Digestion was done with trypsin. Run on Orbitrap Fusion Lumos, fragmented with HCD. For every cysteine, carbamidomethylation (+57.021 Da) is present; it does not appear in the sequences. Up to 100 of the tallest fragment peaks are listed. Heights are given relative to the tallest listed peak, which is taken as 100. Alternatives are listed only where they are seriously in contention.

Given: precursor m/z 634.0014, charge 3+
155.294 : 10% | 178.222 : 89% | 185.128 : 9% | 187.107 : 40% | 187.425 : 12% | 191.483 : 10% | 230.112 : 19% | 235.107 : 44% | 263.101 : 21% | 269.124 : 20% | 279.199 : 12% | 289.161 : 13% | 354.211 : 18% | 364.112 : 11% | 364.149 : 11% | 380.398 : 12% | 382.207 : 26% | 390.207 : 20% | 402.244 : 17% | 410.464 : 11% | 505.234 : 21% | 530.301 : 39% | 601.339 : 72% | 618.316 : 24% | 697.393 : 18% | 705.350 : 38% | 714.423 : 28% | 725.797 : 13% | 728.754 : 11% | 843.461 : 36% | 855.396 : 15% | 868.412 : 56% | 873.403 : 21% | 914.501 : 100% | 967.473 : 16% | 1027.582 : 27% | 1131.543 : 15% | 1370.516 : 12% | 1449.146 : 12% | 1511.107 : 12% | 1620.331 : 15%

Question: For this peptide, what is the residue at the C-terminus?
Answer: That is arginine (R).

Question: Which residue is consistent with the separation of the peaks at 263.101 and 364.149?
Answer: Observed difference: 101.048. Matching residue: threonine (T). Residue mass: 101.048.

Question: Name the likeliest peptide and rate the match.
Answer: DFTQPGNIIAEIAQLNR
Match probability: 99%

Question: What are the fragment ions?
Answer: int IA = 185.128, int TQ = 230.112, a_2 = 235.107, b_2 = 263.101, int PGN = 269.124, y_2 = 289.161, b_3 = 364.149, int PGNI = 382.207, y_3 = 402.244, y_4 = 530.301, y_5 = 601.339, y_6-NH3 = 697.393, y_6 = 714.423, y_7 = 843.461, b_8-H2O = 855.396, b_8 = 873.403, y_8 = 914.501, y_9 = 1027.582
Probable second peptide in the scan: DVGAAVLAAYVYSLDNTR [z=3] - y_3 = 390.207, y_4 = 505.234, y_5 = 618.316, y_6 = 705.350, y_7 = 868.412, y_8 = 967.473